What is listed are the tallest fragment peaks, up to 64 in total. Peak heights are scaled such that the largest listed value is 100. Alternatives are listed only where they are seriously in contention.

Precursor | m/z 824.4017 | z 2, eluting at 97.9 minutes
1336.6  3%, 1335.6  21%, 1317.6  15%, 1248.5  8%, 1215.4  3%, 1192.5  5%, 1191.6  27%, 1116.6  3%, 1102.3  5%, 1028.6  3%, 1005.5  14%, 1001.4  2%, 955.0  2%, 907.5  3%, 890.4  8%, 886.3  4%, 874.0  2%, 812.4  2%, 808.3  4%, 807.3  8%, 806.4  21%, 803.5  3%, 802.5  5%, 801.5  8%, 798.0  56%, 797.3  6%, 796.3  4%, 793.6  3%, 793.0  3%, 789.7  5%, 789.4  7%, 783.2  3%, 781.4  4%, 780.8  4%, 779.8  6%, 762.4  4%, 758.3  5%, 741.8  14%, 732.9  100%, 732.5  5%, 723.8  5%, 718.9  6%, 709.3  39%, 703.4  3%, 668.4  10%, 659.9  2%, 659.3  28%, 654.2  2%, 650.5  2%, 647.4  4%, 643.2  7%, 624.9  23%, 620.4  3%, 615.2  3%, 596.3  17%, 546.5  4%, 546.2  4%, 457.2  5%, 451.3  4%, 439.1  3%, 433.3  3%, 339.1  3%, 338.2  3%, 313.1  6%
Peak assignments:
- y2 +FF, 313.1
- y4 +GS, 457.2
- y5 +W, 643.2
- y6 +D, 758.3
- y7 +Q, 886.3
- y8 +D, 1001.4
- y10 +IT, 1215.4
- b1 +[TMTpro]-Q, 433.3
- b3 +IT, 647.4
- b4 +D, 762.4
- b5 +Q, 890.4
- b6 +D, 1005.5
- b7 +W, 1191.6
- b8 +G, 1248.5
- b9 +S, 1335.6
- y4-H2O, 439.1
- b9-H2O, 1317.6
- b7 isotope, 1192.5
- b9 isotope, 1336.6
Top candidate: [TMTpro]-QITDQDWGSFF
Confidence: 0.99
PTMs: a TMTpro tag on the N-terminus
Chemical formula: C70[13C]7H107N15[15N]2O23
Matched intensity: 25%
Bond coverage: 8 of 10
From protein: Putative metal ion transport protein (KY5_5134, A0A291QEW8)
Location: 433-443

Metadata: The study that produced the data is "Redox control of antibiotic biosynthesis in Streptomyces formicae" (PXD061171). The sample derives from Streptomyces formicae. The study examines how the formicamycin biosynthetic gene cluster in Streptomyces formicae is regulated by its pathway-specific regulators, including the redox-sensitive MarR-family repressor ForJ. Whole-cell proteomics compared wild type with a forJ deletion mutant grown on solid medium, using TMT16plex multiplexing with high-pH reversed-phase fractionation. Sample details: material: whole-cell biomass; medium: SFM agar; time: 5 days growth. Digestion of the proteins employed trypsin. Peptides were fragmented with CID and the spectra were recorded on Orbitrap Eclipse. Low-resolution MS/MS; allow 0.5 m/z on fragment masses.